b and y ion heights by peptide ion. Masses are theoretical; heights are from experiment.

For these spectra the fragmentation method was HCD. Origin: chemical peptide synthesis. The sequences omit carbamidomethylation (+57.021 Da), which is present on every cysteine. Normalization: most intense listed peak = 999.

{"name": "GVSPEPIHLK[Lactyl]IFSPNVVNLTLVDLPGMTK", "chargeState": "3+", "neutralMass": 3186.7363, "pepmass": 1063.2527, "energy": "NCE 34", "data": [[147.1128, 49, "y1"], [157.0972, 78, "b2"], [244.1292, 79, "b3"], [248.1605, 105, "y2"], [341.1819, 28, "b4"], [379.2010, 41, "y3"], [436.2224, 62, "y4"], [533.2752, 999, "y5"], [646.3593, 301, "y6"], [739.4061, 24, "b13(2+)"], [761.3862, 232, "y7"], [817.4203, 45, "b8"], [844.9540, 37, "b15(2+)"], [860.4546, 206, "y8"], [894.4882, 34, "b16(2+)"], [930.5043, 86, "b9"], [973.5387, 161, "y9"], [1074.5863, 342, "y10"], [1130.6205, 168, "b10"], [1187.6704, 99, "y11"], [1243.7045, 212, "b11"], [1301.7134, 166, "y12"], [1390.7729, 135, "b12"], [1400.7817, 77, "y13"], [1477.8049, 185, "b13"], [1688.9006, 39, "b15"], [1787.9690, 36, "b16"]]}

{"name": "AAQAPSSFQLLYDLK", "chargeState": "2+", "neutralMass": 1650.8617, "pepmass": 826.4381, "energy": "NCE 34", "data": [[136.0737, 82, "immonium Y"], [143.0815, 284, "b2"], [147.1128, 141, "y1"], [260.1969, 192, "y2"], [271.1401, 999, "b3"], [342.1772, 235, "b4"], [375.2238, 94, "y3"], [538.2871, 221, "y4"], [613.2940, 16, "b7"], [651.3712, 200, "y5"], [655.8531, 121, "y11(2+)"], [755.4010, 41, "y13(2+)"], [764.4553, 162, "y6"], [892.5139, 76, "y7"], [1039.5823, 102, "y8"], [1126.6143, 115, "y9"], [1213.6464, 186, "y10"], [1310.6991, 976, "y11"], [1381.7362, 169, "y12"]]}

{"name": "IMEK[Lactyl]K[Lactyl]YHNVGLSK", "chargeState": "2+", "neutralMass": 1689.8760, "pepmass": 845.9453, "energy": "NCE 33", "data": [[147.1128, 621, "y1"], [234.1448, 999, "y2"], [245.1318, 346, "b2"], [347.2289, 123, "y3"], [374.1744, 180, "b3"], [404.2504, 758, "y4"], [503.3188, 253, "y5"], [574.2905, 305, "b4"], [617.3617, 557, "y6"], [659.3617, 352, "y10(2+)"], [723.8830, 172, "y11(2+)"], [754.4206, 634, "y7"], [789.4033, 317, "y12(2+)"], [917.4839, 675, "y8"], [1074.5288, 185, "b7"], [1117.6000, 578, "y9"], [1188.5718, 263, "b8"], [1287.6401, 189, "b9"], [1317.7162, 351, "y10"], [1344.6616, 197, "b10"], [1446.7587, 344, "y11"]]}

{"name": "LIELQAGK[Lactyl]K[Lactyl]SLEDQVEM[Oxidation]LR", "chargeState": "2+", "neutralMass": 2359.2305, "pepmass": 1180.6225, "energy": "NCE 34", "data": [[175.1190, 999, "y1"], [227.1754, 608, "b2"], [288.2030, 202, "y2"], [356.2180, 802, "b3"], [791.4080, 289, "y6"], [1035.4775, 421, "y8"], [1235.5936, 706, "y10"], [1435.7097, 439, "y11"], [1692.8473, 420, "y13"]]}

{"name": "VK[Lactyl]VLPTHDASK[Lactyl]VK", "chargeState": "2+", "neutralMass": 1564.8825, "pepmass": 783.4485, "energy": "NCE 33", "data": [[147.1128, 53, "y1"], [246.1812, 34, "y2"], [300.1918, 999, "b2"], [399.2602, 605, "b3"], [428.7298, 40, "y7(2+)"], [446.2973, 30, "y3"], [479.2536, 30, "y8(2+)"], [512.3442, 57, "b4"], [527.7800, 131, "y9(2+)"], [533.3293, 57, "y4"], [560.8035, 8, "b10(2+)"], [584.3220, 96, "y10(2+)"], [604.3665, 101, "y5"], [633.8563, 33, "y11(2+)"], [733.9143, 48, "y12(2+)"], [847.5036, 14, "b7"], [856.4523, 87, "y7"], [957.5000, 97, "y8"], [962.5306, 20, "b8"], [1033.5676, 13, "b9"], [1054.5527, 910, "y9"], [1120.5997, 68, "b10"], [1167.6368, 261, "y10"], [1266.7052, 259, "y11"], [1320.7158, 30, "b11"], [1419.7842, 24, "b12"]]}

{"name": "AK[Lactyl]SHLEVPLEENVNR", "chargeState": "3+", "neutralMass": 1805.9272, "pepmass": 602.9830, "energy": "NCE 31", "data": [[175.1190, 200, "y1"], [180.0999, 5, "b3(2+)"], [248.6293, 1, "b4(2+)"], [251.6402, 5, "y4(2+)"], [289.1619, 138, "y2"], [305.1714, 32, "b5(2+)"], [369.6927, 278, "b6(2+)"], [388.2303, 131, "y3"], [419.2269, 108, "b7(2+)"], [467.7533, 273, "b8(2+)"], [485.7513, 443, "y8(2+)"], [496.2514, 85, "b4"], [502.2732, 340, "y4"], [524.2953, 15, "b9(2+)"], [535.2855, 36, "y9(2+)"], [588.8166, 26, "b10(2+)"], [609.3355, 130, "b5"], [631.3158, 530, "y5"], [653.3379, 5, "b11(2+)"], [738.3781, 478, "b6"], [760.3584, 859, "y6"], [837.4465, 999, "b7"], [868.4523, 3, "y14(2+)"], [873.4424, 280, "y7"], [934.4993, 10, "b8"], [970.4952, 221, "y8"], [1047.5834, 83, "b9"], [1069.5636, 13, "y9"], [1176.6259, 11, "b10"], [1198.6062, 3, "y10"], [1305.6685, 3, "b11"], [1311.6903, 6, "y11"]]}

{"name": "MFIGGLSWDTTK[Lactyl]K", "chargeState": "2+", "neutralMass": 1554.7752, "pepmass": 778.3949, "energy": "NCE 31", "data": [[147.1128, 84, "y1"], [279.1162, 999, "b2"], [347.2289, 204, "y2"], [392.2002, 80, "b3"], [425.7189, 4, "y6(2+)"], [448.2766, 138, "y3"], [449.2217, 28, "b4"], [469.2349, 26, "y7(2+)"], [506.2432, 63, "b5"], [525.7769, 3, "y8(2+)"], [549.3243, 232, "y4"], [554.2877, 5, "y9(2+)"], [619.3272, 24, "b6"], [639.3405, 38, "y11(2+)"], [664.3512, 180, "y5"], [706.3593, 11, "b7"], [712.8746, 2, "y12(2+)"], [850.4305, 183, "y6"], [892.4386, 7, "b8"], [937.4625, 429, "y7"], [1050.5466, 92, "y8"], [1107.5681, 212, "y9"], [1164.5895, 693, "y10"], [1209.5609, 1, "b11"], [1277.6736, 293, "y11"], [1424.7421, 35, "y12"]]}